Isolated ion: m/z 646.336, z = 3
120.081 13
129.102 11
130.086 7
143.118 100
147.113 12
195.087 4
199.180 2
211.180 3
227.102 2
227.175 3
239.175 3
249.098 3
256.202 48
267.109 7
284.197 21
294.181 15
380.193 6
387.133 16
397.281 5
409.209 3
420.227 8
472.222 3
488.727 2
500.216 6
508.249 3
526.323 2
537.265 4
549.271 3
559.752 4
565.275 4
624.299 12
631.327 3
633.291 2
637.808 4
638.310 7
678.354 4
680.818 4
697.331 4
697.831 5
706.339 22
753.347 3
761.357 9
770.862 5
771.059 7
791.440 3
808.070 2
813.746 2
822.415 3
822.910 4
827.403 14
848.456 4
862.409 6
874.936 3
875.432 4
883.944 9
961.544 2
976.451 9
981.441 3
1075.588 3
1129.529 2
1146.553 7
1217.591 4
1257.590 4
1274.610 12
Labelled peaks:
- 120.08: imm. F
- 129.10: y1-H2O
- 130.09: y1-NH3
- 143.12: a1
- 147.11: y1
- 195.09: internal HG
- 199.18: internal LL-CO
- 227.18: internal LL
- 249.10: internal EH-H2O
- 256.20: a2
- 267.11: internal EH
- 284.20: b2
- 294.18: y2
- 380.19: internal LEH
- 397.28: b3
- 488.73: y8²⁺
- 526.32: b4
- 537.27: y4
- 624.30: y5
- 637.81: y12²⁺
- 697.33: y13-H2O²⁺
- 697.83: y13-NH3²⁺
- 706.34: y13²⁺
- 761.36: y6
- 770.86: y14²⁺
- 791.44: b7
- 822.42: b15²⁺
- 822.91: b15²⁺ 13C
- 827.40: y15²⁺
- 848.46: b8
- 862.41: y7
- 874.94: y16-H2O²⁺
- 875.43: y16-NH3²⁺
- 883.94: y16²⁺
- 961.54: b9
- 976.45: y8
- 1075.59: b10
- 1129.53: y10-NH3
- 1146.55: y10
- 1217.59: y11
- 1257.59: y12-NH3
- 1274.61: y12
Best match: (cam)-ILLEHGAGINTHSNEFK
Posterior probability: 85%
Modifications: carbamidomethylation on the N-terminus
Elemental formula: C85H133N25O27
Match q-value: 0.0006
Protein: Ankyrin repeat domain-containing protein 17 isoform X1 (LOC113496677, A0A7E5VUF2)
Organism: Trichoplusia ni

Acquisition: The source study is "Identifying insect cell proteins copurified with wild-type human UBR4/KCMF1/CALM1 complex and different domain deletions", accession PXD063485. Biological source: Trichoplusia ni. Protease for the digest: trypsin. The spectra come from Orbitrap Exploris 480, and fragmentation was by HCD.